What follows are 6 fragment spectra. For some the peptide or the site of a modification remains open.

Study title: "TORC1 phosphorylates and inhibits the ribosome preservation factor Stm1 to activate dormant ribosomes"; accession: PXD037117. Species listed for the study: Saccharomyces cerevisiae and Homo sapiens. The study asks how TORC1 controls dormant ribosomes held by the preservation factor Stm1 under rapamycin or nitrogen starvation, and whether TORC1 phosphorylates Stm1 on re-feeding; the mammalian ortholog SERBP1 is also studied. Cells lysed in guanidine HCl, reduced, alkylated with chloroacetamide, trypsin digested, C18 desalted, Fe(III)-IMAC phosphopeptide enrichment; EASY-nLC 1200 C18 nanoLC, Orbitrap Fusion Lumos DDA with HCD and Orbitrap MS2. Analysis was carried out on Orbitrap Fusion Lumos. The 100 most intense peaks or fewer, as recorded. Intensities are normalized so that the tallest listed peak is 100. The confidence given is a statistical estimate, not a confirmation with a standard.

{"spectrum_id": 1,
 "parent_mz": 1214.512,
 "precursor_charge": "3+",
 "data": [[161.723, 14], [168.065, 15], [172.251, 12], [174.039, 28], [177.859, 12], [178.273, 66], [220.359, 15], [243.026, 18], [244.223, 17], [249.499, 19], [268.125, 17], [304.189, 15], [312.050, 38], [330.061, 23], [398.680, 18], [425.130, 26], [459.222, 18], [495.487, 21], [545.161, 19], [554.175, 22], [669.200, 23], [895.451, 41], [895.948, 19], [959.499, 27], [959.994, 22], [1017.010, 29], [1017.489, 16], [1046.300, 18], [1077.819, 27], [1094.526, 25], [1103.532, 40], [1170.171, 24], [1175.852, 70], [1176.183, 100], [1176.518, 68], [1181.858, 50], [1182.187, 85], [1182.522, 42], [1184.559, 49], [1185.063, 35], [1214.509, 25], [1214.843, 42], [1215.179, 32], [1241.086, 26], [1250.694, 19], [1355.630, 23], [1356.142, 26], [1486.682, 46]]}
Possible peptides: not identified
Observed mass: 3640.514 Da

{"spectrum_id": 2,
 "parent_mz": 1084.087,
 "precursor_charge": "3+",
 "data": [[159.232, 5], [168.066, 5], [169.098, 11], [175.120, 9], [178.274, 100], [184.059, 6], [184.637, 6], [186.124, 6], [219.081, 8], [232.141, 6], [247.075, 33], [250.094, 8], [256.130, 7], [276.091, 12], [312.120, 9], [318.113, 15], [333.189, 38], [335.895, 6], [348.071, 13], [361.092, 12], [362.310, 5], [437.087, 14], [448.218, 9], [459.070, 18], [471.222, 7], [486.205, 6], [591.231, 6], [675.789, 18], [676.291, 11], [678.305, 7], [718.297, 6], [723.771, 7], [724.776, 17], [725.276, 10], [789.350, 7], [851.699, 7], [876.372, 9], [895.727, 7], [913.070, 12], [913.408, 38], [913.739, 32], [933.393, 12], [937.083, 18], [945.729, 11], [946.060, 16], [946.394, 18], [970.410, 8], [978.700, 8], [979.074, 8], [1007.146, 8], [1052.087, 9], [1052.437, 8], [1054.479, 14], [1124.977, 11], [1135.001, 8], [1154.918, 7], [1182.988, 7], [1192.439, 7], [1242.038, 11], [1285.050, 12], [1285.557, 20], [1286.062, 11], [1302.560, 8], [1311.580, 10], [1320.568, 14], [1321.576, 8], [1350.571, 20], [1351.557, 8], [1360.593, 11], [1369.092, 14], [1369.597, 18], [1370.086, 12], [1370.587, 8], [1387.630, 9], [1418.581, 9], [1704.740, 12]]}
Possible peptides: unidentified
Observed mass: 3249.239 Da

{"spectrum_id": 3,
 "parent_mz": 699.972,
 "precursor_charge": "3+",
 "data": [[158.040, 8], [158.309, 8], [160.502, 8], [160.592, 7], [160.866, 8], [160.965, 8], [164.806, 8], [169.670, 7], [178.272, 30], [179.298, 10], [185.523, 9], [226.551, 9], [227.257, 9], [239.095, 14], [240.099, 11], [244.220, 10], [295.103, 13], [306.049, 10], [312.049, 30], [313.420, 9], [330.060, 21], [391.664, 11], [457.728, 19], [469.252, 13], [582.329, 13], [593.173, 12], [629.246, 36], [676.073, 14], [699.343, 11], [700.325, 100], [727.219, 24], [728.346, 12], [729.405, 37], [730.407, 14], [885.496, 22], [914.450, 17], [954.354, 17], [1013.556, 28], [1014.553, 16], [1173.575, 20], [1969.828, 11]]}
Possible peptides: no confident match
Observed mass: 2096.894 Da

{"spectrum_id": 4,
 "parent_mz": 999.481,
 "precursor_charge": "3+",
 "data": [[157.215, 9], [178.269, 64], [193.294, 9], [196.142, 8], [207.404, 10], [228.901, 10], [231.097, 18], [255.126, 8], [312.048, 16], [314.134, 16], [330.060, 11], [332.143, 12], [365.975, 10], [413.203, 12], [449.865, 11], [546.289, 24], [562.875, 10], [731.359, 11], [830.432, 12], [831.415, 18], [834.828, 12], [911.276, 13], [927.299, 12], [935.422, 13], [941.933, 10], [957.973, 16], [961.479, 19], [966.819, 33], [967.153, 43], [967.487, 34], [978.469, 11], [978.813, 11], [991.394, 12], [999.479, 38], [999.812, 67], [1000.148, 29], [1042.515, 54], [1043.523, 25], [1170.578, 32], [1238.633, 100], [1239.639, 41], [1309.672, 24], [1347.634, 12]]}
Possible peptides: no confident match
Observed mass: 2995.421 Da

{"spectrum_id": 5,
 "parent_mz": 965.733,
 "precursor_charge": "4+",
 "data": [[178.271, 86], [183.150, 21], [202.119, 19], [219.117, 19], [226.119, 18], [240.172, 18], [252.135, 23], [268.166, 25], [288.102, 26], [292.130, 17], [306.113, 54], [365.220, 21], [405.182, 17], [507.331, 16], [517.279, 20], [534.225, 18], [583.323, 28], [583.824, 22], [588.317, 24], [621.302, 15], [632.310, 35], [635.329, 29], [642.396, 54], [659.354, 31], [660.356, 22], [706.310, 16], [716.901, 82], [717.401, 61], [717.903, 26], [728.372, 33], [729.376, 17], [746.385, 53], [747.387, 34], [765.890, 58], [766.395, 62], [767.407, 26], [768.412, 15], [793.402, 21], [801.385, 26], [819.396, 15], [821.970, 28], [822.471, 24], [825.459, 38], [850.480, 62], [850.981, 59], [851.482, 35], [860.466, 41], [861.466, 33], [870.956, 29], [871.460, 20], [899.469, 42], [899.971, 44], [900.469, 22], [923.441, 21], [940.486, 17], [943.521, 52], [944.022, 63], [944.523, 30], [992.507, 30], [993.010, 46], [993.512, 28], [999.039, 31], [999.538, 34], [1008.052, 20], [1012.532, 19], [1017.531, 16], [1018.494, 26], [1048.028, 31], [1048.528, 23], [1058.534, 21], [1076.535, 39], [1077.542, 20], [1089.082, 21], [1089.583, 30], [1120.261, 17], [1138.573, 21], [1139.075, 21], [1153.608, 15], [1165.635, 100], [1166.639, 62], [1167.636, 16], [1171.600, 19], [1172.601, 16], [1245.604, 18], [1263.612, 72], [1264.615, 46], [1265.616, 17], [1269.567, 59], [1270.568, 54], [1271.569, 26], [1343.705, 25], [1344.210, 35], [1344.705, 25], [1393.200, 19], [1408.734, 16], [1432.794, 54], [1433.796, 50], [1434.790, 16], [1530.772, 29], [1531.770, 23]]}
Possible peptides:
1. GTM[+15.9949]VETALKEPQGNLYQWGPLPGIPKDNS[+79.9663]PLREK, probability 0.99
Observed mass: 3858.903 Da | Order not shown by the fragments: G1-M3, T6-A7, K9-E10, P11-L15, Y16-Q17, P20-L21, P22-I24, P25-D27, N28-S29, P30-K34
Interpreted peaks: int. PQ at 226.12, int. GPL at 268.17, b3-H2O at 288.10, int. YQ at 292.13, b3 at 306.11, int. GPLP at 365.22, b4 at 405.18, b5 at 534.23, y10-H3PO4(2+) at 583.32, y10-H3PO4(2+) iso1 at 583.82, y10(2+) at 632.31, y5 at 642.40, b7 at 706.31, y13-H3PO4(2+) at 716.90, y13-H3PO4(2+) iso1 at 717.40, y13-H3PO4(2+) iso2 at 717.90, y13(2+) at 765.89, y13(2+) iso1 at 766.40, b15(2+) at 793.40, b8-H2O at 801.39, b8 at 819.40, y15-H3PO4(2+) at 821.97, y15-H3PO4(2+) iso1 at 822.47, y7-H3PO4 at 825.46, y16-H3PO4(2+) at 850.48, y16-H3PO4(2+) iso1 at 850.98, y16-H3PO4(2+) iso2 at 851.48, y15(2+) at 870.96, y15(2+) iso1 at 871.46, y16(2+) at 899.47, y16(2+) iso1 at 899.97, y16(2+) iso2 at 900.47, y7 at 923.44, y8-H3PO4 at 940.49, y17-H3PO4(2+) at 943.52, y17-H3PO4(2+) iso1 at 944.02, y17-H3PO4(2+) iso2 at 944.52, y17(2+) at 992.51, y17(2+) iso1 at 993.01, y17(2+) iso2 at 993.51, b10-CH4SO at 1012.53, y18-NH3(2+) at 1048.03, a10 at 1048.53, b10 at 1076.54, b10 iso1 at 1077.54, y19-H3PO4(2+) at 1089.08, y19-H3PO4(2+) iso1 at 1089.58, y10-H3PO4 at 1165.64, y10-H3PO4 iso1 at 1166.64, y10-H3PO4 iso2 at 1167.64, y10-H2O at 1245.60, y10 at 1263.61, y10 iso1 at 1264.62, y10 iso2 at 1265.62, y24-H3PO4(2+) at 1343.71, y24-H3PO4(2+) iso1 at 1344.21, y24-H3PO4(2+) iso2 at 1344.71, y13-H3PO4 at 1432.79, y13-H3PO4 iso1 at 1433.80, y13-H3PO4 iso2 at 1434.79, y13 at 1530.77, y13 iso1 at 1531.77

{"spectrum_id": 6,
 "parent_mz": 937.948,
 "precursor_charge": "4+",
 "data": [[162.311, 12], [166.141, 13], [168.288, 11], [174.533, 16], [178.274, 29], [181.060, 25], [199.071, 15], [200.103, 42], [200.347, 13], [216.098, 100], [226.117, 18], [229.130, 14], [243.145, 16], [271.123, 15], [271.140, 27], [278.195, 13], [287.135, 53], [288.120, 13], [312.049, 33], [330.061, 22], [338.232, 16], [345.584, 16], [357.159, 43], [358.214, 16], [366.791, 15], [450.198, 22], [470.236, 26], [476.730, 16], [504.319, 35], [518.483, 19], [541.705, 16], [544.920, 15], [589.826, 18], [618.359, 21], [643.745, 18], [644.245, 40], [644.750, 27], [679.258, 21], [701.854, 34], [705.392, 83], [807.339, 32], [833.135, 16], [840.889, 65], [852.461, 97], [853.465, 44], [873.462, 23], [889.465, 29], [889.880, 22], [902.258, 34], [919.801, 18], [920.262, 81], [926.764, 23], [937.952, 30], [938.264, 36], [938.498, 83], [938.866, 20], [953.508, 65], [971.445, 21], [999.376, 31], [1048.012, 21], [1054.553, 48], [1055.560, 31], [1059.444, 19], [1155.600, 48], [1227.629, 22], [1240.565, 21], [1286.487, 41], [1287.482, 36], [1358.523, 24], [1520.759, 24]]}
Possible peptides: no reliable match
Observed mass: 3747.763 Da